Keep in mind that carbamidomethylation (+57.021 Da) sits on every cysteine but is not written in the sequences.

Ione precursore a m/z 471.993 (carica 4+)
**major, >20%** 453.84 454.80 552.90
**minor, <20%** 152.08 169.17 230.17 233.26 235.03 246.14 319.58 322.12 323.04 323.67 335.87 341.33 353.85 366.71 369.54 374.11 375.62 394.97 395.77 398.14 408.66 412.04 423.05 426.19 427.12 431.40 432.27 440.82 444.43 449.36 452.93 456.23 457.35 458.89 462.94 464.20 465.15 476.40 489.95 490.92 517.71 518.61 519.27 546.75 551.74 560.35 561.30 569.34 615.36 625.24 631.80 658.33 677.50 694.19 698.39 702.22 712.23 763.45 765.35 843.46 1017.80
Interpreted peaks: 341.33 [y3], 456.23 [y4], 569.34 [y5], 763.45 [y7], 230.17 [b2], 464.20 [b4], 426.19 [b7++], 546.75 [y15-H2O+++], 552.90 [b10-H2O++ or y15+++]
Suggested sequence: TKPHCNIGTIGHIDHGK (confidence 99%)
PTMs: only the fixed ones; Intensity explained: 22%; Backbone bonds with an ion: 7 of 16; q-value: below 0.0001; Protein match: Elongation factor Tu (tuf, U1G9Y4); Residues: 9-25; Measured neutral mass: 1883.943 Da; Stretches of unproven order: T1-K2, P3-H4, C5-I7, G8-I10, G11-H12, H15-K17

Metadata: Organism: Cutibacterium granulosum DSM 20700. Proteolysis was carried out with trypsin. Instrument: Orbitrap Fusion Lumos, CID. Fragment tolerance: 0.5 m/z.